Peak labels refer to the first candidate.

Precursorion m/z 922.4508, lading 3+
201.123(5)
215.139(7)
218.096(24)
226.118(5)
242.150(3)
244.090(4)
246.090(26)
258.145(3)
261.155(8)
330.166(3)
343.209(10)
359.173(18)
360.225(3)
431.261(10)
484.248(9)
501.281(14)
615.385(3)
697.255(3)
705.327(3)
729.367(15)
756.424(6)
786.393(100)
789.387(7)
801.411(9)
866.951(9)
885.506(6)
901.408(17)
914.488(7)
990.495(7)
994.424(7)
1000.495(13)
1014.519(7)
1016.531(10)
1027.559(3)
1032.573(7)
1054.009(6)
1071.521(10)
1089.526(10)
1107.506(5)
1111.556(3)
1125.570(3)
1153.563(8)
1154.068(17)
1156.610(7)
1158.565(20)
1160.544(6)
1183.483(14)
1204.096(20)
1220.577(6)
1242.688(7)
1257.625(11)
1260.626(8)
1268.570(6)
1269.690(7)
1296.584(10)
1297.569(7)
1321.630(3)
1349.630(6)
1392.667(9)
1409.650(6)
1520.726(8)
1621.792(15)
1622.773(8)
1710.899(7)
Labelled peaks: 786.393 [y(7)], 246.090 [b(2)], 218.096 [a(2)], 1158.565 [y(11)], 1204.096 [y(24)(2+)], 359.173 [b(3)], 901.408 [y(8)], 1154.068 [y(23)(2+) isotope], 729.367 [y(6)], 501.281 [y(4)], 1183.483 [b(12)], 1000.495 [y(9)], 1257.625 [y(12)], 1089.526 [y(21)(2+)], 1071.521 [y(10)], 1296.584 [b(13)], 484.248 [y(4)-NH3], 1153.563 [y(23)(2+)], 1260.626 [y(25)(2+)], 215.139 [internal IT], 1710.899 [y(17)], 1054.009 [y(20)(2+)], 1268.570 [a(13)], 1409.650 [b(14)], 226.118 [internal PQ], 242.150 [internal GAI], 258.145 [internal VSA]
Hits:
  NMITGAAQMDGAILVVSAVDGPMPQTR, carrying a sodium ion in place of a proton (+21.982 Da) at an undetermined site 90%
Precursor neutral mass: 2764.331 Da

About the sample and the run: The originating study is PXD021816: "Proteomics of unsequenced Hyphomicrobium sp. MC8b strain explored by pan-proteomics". Taxonomy: Hyphomicrobium sp. MC8b. Experimental condition: strain: MC8b; material: cells; medium: mineral minimal medium; time: exponential phase; genome: PRJEB40967. Enzyme: trypsin. Instrument: Q Exactive HF.